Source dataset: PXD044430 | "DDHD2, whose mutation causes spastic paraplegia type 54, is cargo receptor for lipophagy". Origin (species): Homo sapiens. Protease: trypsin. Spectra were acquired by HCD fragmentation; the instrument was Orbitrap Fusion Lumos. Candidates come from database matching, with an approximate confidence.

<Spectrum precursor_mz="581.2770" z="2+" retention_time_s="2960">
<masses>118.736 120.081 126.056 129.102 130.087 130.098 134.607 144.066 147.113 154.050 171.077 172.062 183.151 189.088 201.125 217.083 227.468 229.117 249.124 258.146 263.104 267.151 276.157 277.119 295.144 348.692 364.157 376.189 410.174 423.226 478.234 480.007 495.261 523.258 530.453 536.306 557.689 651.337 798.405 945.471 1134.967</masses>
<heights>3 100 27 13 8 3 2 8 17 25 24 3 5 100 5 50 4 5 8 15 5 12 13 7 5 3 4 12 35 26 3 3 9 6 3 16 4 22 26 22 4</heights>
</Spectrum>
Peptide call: SEFFDIFEK
Assignment confidence: 0.99
Modified residues: none
Calculated mass: 1160.5390 Da
Precursor error: +0.4 ppm
Share of listed intensity explained: 80%
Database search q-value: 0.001
From protein: Triacylglycerol hydrolase DDHD2 (DDHD2, O94830)
Position in protein: 400-408
Precursor neutral mass: 1160.539 Da
Termini: one end was not made by the enzyme
Ions assigned:
Imm-F	120.08
a_2	189.09
b_2	217.08
FFD internal	410.17
y_3	423.23
y_6	798.41
y_7	945.47
y_5	651.34
y_1	147.11
y_4	536.31
y_2-H2O	258.15
y_2	276.16
y_1-H2O	129.10
FF-CO internal	267.15
FDI internal	376.19
EF-CO internal	249.12
y_1-NH3	130.09
EF internal	277.12
FFDI internal	523.26
DI-CO internal	201.13
FF internal	295.14
FD internal	263.10
DI internal	229.12
b_3	364.16